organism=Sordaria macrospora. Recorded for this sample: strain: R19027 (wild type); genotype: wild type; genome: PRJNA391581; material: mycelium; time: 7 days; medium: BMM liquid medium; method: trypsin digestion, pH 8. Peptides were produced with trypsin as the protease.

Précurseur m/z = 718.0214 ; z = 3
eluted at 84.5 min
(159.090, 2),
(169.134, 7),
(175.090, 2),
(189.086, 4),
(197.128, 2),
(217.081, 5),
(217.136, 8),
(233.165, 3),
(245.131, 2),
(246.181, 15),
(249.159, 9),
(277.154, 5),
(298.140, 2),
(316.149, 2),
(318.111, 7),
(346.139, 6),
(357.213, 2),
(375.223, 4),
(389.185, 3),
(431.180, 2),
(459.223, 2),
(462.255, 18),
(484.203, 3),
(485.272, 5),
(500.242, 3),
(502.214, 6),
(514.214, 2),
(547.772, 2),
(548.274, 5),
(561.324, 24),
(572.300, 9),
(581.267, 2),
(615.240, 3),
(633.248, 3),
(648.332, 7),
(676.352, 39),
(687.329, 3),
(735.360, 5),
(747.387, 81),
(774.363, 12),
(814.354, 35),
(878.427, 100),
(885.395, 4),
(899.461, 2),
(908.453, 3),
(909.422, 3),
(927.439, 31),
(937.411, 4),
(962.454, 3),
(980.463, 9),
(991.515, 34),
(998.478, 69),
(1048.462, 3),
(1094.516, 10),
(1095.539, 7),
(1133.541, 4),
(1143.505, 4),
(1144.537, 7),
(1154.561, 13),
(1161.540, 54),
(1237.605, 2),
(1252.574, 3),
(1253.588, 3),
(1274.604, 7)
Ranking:
1. [-17.0265]-QISDSKGDIAYLMADVSEVK - 99%
Mods: cyclisation to pyroglutamate on the N-terminus
Calculated monoisotopic mass: 2151.0406 Da
Precursor error: +0.8 ppm
Matched intensity: 77%
Bonds covered: 12 of 19
Organism: Sordaria macrospora
Residues the ladder does not order: Q1-S5, K6-D8, V19-K20
Fragment annotation: 246.181 is y(2), 375.223 is y(3), 462.255 is y(4), 561.324 is y(5), 676.352 is y(6), 747.387 is y(7), 878.427 is y(8), 991.515 is y(9), 514.214 is b(5), 814.354 is b(8), 927.439 is b(9), 998.478 is b(10), 1161.540 is b(11), 357.213 is y(3)-18, 909.422 is b(9)-18, 980.463 is b(10)-18, 197.128 is a(2), 1133.541 is a(11), 189.086 is internal-SE-28, 217.081 is internal-SE, 217.136 is internal-LM-28, 245.131 is internal-LM, 249.159 is internal-YL-28, 277.154 is internal-YL, 298.140 is internal-ISD-18, 316.149 is internal-ISD, 318.111 is internal-MAD